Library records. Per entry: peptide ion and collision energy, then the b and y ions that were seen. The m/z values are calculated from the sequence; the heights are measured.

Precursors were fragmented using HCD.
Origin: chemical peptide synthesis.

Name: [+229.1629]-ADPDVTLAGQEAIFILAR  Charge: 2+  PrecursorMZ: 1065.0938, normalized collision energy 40
1828.980	3% (y(17))
1713.953	46% (y(16))
1616.901	2% (y(15))
1510.795	1% (b(13))
1501.874	23% (y(14))
1402.805	11% (y(13))
1397.711	4% (b(12))
1326.674	4% (b(11))
1301.758	9% (y(12))
1197.631	3% (b(10))
1188.674	13% (y(11))
1117.636	10% (y(10))
1069.573	5% (b(9))
1060.615	2% (y(9))
1012.551	12% (b(8))
941.514	12% (b(7))
932.556	3% (y(8))
828.430	13% (b(6))
803.514	13% (y(7))
732.477	3% (y(6))
727.382	11% (b(5))
628.314	37% (b(4))
619.393	4% (y(5))
472.324	3% (y(4))
416.234	100% (b(2))
359.240	4% (y(3))
301.207	18% (b(1))
246.156	4% (y(2))
175.119	19% (y(1))

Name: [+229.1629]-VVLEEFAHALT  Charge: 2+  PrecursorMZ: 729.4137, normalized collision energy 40
1017.582	69% (b(7))
946.545	60% (b(6))
799.476	100% (b(5))
670.434	37% (b(4))
613.343	4% (b(9)++)
577.824	14% (b(8)++)
541.391	25% (b(3))
441.246	4% (y(4))
428.307	32% (b(2))
329.239	26% (b(1))

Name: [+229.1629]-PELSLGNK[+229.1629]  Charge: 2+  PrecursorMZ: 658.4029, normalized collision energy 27
940.530	10% (b(7))
860.540	55% (y(6))
826.487	16% (b(6))
769.466	35% (b(5))
747.456	75% (y(5))
660.424	47% (y(4))
656.382	45% (b(4))
569.350	68% (b(3))
547.340	81% (y(3))
490.319	21% (y(2))
456.266	100% (b(2))
376.276	45% (y(1))

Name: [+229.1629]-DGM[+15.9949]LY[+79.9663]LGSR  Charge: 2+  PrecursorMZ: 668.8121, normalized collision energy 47
905.368	2% (b(5))
788.370	14% (y(6))
675.286	11% (y(5))
662.338	14% (b(4))
549.254	20% (b(3))
432.257	25% (y(4))
402.219	46% (b(2))
345.197	77% (b(1))
319.172	35% (y(3))
262.151	36% (y(2))
175.119	100% (y(1))

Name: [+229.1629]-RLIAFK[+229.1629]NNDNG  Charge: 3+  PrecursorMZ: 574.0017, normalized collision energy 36
1108.558	29% (y(8))
1037.521	14% (y(7))
890.453	29% (y(6))
830.545	43% (b(5))
765.961	100% (b(9)++)
708.448	57% (b(8)++)
683.477	29% (b(4))
651.427	71% (b(7)++)
612.439	43% (b(3))
594.405	86% (b(6)++)
415.776	29% (b(5)++)
386.271	29% (b(1))
342.242	29% (b(4)++)
306.723	43% (b(3)++)
250.181	43% (b(2)++)
193.639	57% (b(1)++)
190.082	43% (y(2))

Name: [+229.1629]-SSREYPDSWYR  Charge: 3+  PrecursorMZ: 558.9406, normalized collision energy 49
1115.479	1% (y(8))
1064.521	4% (b(7))
986.437	3% (y(7))
823.373	12% (y(6))
726.321	9% (y(5))
689.378	2% (b(4))
669.320	1% (b(9)++)
611.294	39% (y(4))
576.280	5% (b(8)++)
560.335	2% (b(3))
532.764	39% (b(7)++)
524.262	4% (y(3))
475.251	4% (b(6)++)
426.724	10% (b(5)++)
404.234	16% (b(2))
345.193	17% (b(4)++)
338.182	13% (y(2))
317.202	20% (b(1))
280.671	29% (b(3)++)
175.119	100% (y(1))

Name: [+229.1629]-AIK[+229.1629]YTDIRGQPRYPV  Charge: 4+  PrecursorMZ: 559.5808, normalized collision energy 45
1085.621	1% (y(9))
911.512	2% (y(13)++)
851.506	2% (b(11)++)
816.436	23% (y(7))
759.415	2% (y(6))
738.951	1% (b(9)++)
631.356	18% (y(5))
575.847	98% (b(6)++)
568.007	3% (b(11)+++)
543.314	100% (y(9)++)
535.656	4% (b(10)+++)
534.303	3% (y(4))
518.334	7% (b(5)++)
486.772	3% (y(8)++)
473.962	2% (b(8)+++)
467.810	10% (b(4)++)
414.291	13% (b(2))
386.278	21% (b(3)++)
378.202	6% (y(3))
301.207	21% (b(1))
215.139	49% (y(2))

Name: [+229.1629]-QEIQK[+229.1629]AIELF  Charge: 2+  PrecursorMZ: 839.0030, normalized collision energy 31
1319.777	4% (y(9))
1269.793	1% (b(7))
1190.735	5% (y(8))
1156.709	2% (b(6))
1085.672	1% (b(5))
1077.651	5% (y(7))
949.592	5% (y(6))
756.464	49% (b(9)++)
728.414	7% (b(4))
699.922	100% (b(8)++)
635.400	43% (b(7)++)
600.355	9% (b(3))
578.858	36% (b(6)++)
543.340	16% (b(5)++)
487.271	14% (b(2))
358.229	11% (b(1))
279.170	1% (y(2))
166.086	1% (y(1))

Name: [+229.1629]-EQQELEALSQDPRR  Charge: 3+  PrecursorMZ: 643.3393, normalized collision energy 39
1057.536	4% (b(7))
986.499	7% (b(6))
942.512	1% (y(8))
857.457	6% (b(5))
758.390	3% (y(6))
744.373	20% (b(4))
615.330	12% (b(3))
592.823	2% (y(10)++)
487.271	11% (b(2))
471.759	5% (y(8)++)
436.241	2% (y(7)++)
428.273	24% (y(3))
379.699	2% (y(6)++)
359.213	7% (b(1))
331.220	3% (y(2))
214.640	100% (y(3)++)
175.119	25% (y(1))

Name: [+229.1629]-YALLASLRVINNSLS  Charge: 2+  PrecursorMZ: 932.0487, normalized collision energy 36
1470.864	23% (y(14))
1443.889	2% (b(11))
1399.827	21% (y(13))
1329.846	3% (b(10))
1286.743	25% (y(12))
1216.761	2% (b(9))
1173.659	30% (y(11))
1117.693	3% (b(8))
1102.621	14% (y(10))
1015.589	7% (y(9))
961.592	5% (b(7))
902.505	7% (y(8))
879.527	34% (b(14)++)
848.508	25% (b(6))
822.985	70% (b(13)++)
779.469	31% (b(12)++)
761.476	42% (b(5))
746.404	1% (y(7))
722.448	18% (b(11)++)
690.439	53% (b(4))
665.426	7% (b(10)++)
608.884	10% (b(9)++)
577.355	83% (b(3))
559.350	28% (b(8)++)
534.252	2% (y(5))
464.271	100% (b(2))
420.209	1% (y(4))
393.234	98% (b(1))
219.134	5% (y(2))

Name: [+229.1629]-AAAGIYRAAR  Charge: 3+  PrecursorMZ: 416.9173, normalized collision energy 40
948.537	1% (y(9))
877.500	2% (y(8))
806.463	2% (y(7))
776.450	2% (b(6))
636.358	2% (y(5))
613.387	16% (b(5))
502.298	3% (b(8)++)
500.303	100% (b(4))
474.772	15% (y(9)++)
466.779	10% (b(7)++)
443.282	39% (b(3))
439.254	10% (y(8)++)
403.735	3% (y(7)++)
375.224	1% (y(6)++)
372.244	38% (b(2))
318.682	4% (y(5)++)
317.193	26% (y(3))
301.207	18% (b(1))
246.156	7% (y(2))
237.151	2% (y(4)++)
175.119	42% (y(1))

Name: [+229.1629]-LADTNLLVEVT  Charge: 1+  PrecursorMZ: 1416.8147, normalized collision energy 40
1069.646	1% (b(8))
970.577	12% (b(7))
857.493	37% (b(6))
744.409	97% (b(5))
673.413	3% (y(6))
630.366	27% (b(4))
529.318	100% (b(3))
414.291	29% (b(2))
343.254	45% (b(1))

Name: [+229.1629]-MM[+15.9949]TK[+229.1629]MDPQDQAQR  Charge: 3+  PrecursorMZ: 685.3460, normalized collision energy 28
940.459	2% (b(12)++)
842.411	49% (y(7))
776.882	12% (b(9)++)
606.813	100% (b(6)++)
502.273	14% (y(4))
175.119	5% (y(1))

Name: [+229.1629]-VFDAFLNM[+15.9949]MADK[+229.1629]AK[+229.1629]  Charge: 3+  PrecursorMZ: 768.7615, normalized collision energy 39
1121.675	5% (y(6))
1036.567	10% (b(7))
990.635	10% (y(5))
988.523	5% (y(13)++)
922.524	18% (b(6))
919.598	10% (y(4))
857.475	5% (y(11)++)
809.440	38% (b(5))
804.571	12% (y(3))
748.422	52% (y(9)++)
662.371	32% (b(4))
634.859	2% (y(7)++)
591.334	70% (b(3))
561.341	10% (y(6)++)
495.821	12% (y(5)++)
476.307	15% (b(2))
460.302	10% (y(4)++)
447.313	25% (y(2))
402.789	100% (y(3)++)
376.276	35% (y(1))
329.239	52% (b(1))